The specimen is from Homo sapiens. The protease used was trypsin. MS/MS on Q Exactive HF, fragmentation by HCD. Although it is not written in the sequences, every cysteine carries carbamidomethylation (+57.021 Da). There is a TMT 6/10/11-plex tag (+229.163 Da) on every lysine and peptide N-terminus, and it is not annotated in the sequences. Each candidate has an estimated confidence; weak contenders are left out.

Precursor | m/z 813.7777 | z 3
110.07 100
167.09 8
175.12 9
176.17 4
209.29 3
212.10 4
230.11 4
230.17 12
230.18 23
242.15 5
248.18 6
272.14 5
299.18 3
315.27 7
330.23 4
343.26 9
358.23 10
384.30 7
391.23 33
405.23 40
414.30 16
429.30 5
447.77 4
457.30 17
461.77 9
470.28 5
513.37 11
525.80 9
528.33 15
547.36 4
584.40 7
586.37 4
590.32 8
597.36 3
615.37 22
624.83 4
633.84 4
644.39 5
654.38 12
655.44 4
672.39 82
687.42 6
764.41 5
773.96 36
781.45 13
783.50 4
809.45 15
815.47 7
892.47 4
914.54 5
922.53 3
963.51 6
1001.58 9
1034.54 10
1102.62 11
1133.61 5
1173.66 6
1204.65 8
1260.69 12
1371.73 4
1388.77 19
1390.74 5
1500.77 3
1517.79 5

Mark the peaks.
y1 +R 175.12 | y5 586.37 | y6 +T 687.42 | y7 +Q 815.47 | y8 +V 914.54 | y9 +S 1001.58 | y10 +T 1102.62 | y11 +A 1173.66 | y12 +S 1260.69 | y14 +QE 1517.79 | b2 +GA 358.23 | b3 +V 457.30 | b4 +A 528.33 | b5 +S 615.37 | b6 +G 672.39 | b7 +H 809.45 | b7^2+ 405.23 | b8 +L 922.53 | b8^2+ 461.77 | b9^2+ +Q 525.80 | b10^2+ +E 590.32 | b11^2+ +S 633.84 | y2-NH3 272.14 | y13-H2O 1371.73 | y14-NH3 1500.77 | b5-H2O 597.36 | b6-H2O 654.38 | b11-H2O^2+ 624.83 | a2 330.23 | a3 429.30 | a6 644.39 | a7 781.45 | int. QT-H2O 212.10 | int. QT 230.11 | int. LQ 242.15 | H immonium 110.07 | cleaved tag 230.17

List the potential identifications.
GAVASGHLQESATSVQTALLNR (prob. 0.99)